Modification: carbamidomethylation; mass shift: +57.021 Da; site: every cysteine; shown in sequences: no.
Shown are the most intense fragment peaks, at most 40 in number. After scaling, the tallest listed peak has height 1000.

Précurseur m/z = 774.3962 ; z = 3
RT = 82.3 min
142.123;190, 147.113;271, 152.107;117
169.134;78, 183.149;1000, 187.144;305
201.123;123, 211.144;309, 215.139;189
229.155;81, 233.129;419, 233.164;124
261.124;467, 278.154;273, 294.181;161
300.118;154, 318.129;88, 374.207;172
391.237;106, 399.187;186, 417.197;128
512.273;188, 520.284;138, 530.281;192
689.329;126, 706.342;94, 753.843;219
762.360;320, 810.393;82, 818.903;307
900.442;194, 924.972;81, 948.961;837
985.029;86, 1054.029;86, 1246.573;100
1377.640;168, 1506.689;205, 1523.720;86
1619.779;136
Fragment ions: y1 = 147.113; y2 = 278.154; y3 = 391.237; y4 = 520.284; y6 = 706.342; y14 = 1523.720; y14++ = 762.360; y15++ = 818.903; y16++ = 900.442; y17++ = 948.961; y19++ = 1054.029; b2 = 215.139; y2-NH3 = 261.124; y3-NH3 = 374.207; y14-NH3 = 1506.689; y14-NH3++ = 753.843; y15-NH3 = 1619.779; y15-NH3++ = 810.393; b3-H2O = 294.181; a2 = 187.144; internal PI-CO = 183.149; internal PI = 211.144
Candidate: LTPIPYIYGSRGPAEADELMK (prob. 0.99)
Elemental formula: C105H165N25O32S | Calculated monoisotopic mass: 2320.1773 Da | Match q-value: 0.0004 | Order not shown by the fragments: L1-T2, P3-I4, Y8-E15, A16-D17

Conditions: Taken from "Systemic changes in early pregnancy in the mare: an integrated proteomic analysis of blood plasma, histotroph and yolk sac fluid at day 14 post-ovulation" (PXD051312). In terms of species, the sample is from Equus caballus. Digested with trypsin. Which fragmentation method? HCD.